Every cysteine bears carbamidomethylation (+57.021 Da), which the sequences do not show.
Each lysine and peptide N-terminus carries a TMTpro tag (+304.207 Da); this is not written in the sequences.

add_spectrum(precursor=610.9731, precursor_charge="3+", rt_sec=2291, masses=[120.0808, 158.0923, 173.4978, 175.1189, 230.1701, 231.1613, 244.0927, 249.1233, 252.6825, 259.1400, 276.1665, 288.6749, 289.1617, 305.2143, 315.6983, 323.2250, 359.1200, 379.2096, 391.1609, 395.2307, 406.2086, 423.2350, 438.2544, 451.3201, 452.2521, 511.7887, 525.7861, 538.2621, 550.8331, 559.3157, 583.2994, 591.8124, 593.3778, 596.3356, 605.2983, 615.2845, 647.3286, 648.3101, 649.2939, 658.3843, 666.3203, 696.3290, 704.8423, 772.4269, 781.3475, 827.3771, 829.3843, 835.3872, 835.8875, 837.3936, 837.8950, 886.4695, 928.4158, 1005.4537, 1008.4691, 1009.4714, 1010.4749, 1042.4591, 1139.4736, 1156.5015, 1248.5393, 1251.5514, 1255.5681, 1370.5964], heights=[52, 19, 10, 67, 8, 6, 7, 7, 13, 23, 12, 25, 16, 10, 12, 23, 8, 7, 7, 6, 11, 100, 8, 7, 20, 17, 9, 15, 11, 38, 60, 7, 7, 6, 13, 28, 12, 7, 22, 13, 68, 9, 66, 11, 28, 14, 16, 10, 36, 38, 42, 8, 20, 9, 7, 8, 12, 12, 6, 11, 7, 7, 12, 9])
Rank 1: RDVNNFDQDFTR
Certainty: 99%
Other contenders: none found
PTMs: only the fixed ones; Molecular formula: C72[13C]7H120N22[15N]2O26; Explained intensity: 68%; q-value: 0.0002; Source protein: Protein kinase C epsilon type (Prkce, P09216); Position in protein: 693-704
Peak assignments: 120.0808 (immonium F), 158.0923 (y(1)-NH3), 175.1189 (y(1)), 231.1613 (b(1)++), 244.0927 (internal DQ), 249.1233 (internal FT), 259.1400 (y(2)-NH3), 276.1665 (y(2)), 288.6749 (b(2)++), 305.2143 (cleaved tag), 359.1200 (internal DQD), 391.1609 (internal FDQ), 395.2307 (b(4)++), 406.2086 (y(3)-NH3), 423.2350 (y(3)), 452.2521 (b(5)++), 525.7861 (b(6)++), 538.2621 (y(4)), 559.3157 (b(2)-NH3), 583.2994 (b(7)++), 605.2983 (prec-NH3+++), 647.3286 (b(8)++), 648.3101 (y(5)-H2O), 649.2939 (y(5)-NH3), 658.3843 (b(3)-NH3), 666.3203 (y(5)), 696.3290 (b(9)-NH3++), 704.8423 (b(9)++), 772.4269 (b(4)-NH3), 781.3475 (y(6)), 886.4695 (b(5)-NH3), 928.4158 (y(7)), 1042.4591 (y(8)), 1139.4736 (y(9)-NH3), 1156.5015 (y(9)), 1255.5681 (y(10)), 1370.5964 (y(11))

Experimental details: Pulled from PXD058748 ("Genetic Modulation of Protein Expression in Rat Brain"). Material from Rattus norvegicus was analysed. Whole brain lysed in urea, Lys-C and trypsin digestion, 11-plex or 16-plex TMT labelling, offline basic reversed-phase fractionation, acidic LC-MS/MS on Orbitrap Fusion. Recorded for this sample: material: whole brain. Protease used: trypsin. For these measurements the instrument was Orbitrap Fusion and fragmentation was done by HCD.